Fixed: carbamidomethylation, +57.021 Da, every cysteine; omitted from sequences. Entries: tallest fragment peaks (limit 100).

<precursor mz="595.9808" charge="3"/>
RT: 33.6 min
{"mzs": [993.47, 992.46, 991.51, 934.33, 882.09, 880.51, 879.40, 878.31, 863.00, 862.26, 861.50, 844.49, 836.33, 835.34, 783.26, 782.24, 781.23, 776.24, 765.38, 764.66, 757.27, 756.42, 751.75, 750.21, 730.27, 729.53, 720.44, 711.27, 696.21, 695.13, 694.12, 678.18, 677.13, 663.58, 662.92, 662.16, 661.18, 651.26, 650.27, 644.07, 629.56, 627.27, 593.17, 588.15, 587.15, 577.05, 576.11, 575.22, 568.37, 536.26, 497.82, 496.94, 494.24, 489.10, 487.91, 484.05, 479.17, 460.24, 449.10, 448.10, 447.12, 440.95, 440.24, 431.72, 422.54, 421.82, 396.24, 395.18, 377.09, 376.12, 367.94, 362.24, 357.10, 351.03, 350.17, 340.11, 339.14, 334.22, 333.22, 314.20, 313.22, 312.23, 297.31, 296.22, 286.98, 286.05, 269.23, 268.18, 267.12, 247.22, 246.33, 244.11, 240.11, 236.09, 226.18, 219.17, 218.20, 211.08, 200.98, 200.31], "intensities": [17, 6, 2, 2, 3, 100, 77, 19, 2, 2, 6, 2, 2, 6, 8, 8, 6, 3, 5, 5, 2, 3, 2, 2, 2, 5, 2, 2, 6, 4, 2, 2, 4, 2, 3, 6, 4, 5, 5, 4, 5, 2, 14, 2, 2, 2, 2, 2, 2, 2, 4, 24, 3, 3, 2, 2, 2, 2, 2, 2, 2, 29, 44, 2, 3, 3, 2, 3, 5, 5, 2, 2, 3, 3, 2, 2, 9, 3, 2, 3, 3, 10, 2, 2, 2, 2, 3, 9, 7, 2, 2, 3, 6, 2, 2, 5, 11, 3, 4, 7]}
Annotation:
y3 +YGR	395.18
y4 +V	494.24
y5 +V	593.17
y6 +G	650.27
y14 2+	729.53
Suggested sequence: GTVASLGEHNAVGVVYGR
Match probability: 90%
Modifications: none | Formula: C77H124N24O25 | Intensity explained: 5% | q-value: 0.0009 | Order taken from the database: G1-A4, S5-V12, Y16-R18

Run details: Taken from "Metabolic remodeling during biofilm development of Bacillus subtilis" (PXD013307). Sample origin: Bacillus subtilis subsp. subtilis NCIB 3610 = ATCC 6051 = DSM 10. Recorded for this sample: strain: NCIB 3610; material: pellicle biofilm cells; time: 28 h. Proteins were digested with trypsin. Fragmentation was carried out by HCD. Fragment tolerance: 0.5 m/z.